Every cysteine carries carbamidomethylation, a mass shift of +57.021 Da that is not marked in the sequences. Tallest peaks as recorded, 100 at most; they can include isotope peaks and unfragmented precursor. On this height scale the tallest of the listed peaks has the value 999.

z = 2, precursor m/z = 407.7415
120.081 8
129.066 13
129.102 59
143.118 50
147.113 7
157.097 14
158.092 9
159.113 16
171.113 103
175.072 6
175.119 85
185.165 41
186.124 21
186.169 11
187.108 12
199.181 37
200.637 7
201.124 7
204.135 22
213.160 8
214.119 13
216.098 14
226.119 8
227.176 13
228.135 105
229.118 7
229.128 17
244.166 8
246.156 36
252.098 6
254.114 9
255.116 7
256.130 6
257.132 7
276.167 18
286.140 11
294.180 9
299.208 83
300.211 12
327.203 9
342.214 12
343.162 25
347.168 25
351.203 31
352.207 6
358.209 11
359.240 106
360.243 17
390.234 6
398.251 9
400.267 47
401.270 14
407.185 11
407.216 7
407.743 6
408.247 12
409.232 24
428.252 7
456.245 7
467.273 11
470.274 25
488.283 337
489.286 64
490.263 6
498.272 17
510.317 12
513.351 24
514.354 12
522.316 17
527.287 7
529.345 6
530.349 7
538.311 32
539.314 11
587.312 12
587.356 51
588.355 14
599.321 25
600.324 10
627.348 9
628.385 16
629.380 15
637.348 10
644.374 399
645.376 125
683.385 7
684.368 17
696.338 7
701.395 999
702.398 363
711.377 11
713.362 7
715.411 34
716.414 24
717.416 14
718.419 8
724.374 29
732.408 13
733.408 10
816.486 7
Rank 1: LGGVEIAR
Assignment confidence: very high, 99%
PTMs: none | Molecular formula: C35H63N11O11 | Theoretical neutral mass: 813.4709 Da | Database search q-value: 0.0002 | Taxon: Dehalococcoides mccartyi | Residues whose order the peaks leave open: none
Peak annotations:
mz,ion
701.395,y7
644.374,y6
702.398,y7 M+1
488.283,y4
645.376,y6 M+1
359.240,y3
228.135,b3
171.113,b2
175.119,y1
299.208,a4
489.286,y4 M+1
129.102,int. GV-CO
587.356,y5
143.118,a2
246.156,y2
351.203,y7²⁺
343.162,int. GGVE
470.274,y4-H2O
229.128,y2-NH3
360.243,y3 M+1
684.368,y7-NH3
157.097,int. GV
588.355,y5 M+1
214.119,int. GGV
300.211,a4 M+1
342.214,y3-NH3
286.140,int. GVE
158.092,y1-NH3
327.203,b4
294.180,y5²⁺
627.348,y6-NH3
683.385,y7-H2O
456.245,b5
428.252,a5
201.124,int. VE-CO
229.118,int. VE
407.743,prec²⁺

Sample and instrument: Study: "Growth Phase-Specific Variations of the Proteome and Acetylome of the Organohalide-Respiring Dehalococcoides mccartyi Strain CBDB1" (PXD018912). The sample derives from Dehalococcoides mccartyi CBDB1. The study examines how the proteome and the lysine acetylome of the organohalide-respiring bacterium Dehalococcoides mccartyi strain CBDB1 change across growth phases when it grows on 1,2,3-trichlorobenzene. Triplicate cultures were harvested in exponential and stationary phase. A second experiment also covered the inoculum and a control culture without electron acceptor, alongside transcript quantification of reductive dehalogenase genes. Conditions of this sample: strain: CBDB1; material: cells; medium: carbonate-buffered synthetic medium with acetate, hydrogen and 1,2,3-trichlorobenzene. Proteolytic enzyme: trypsin.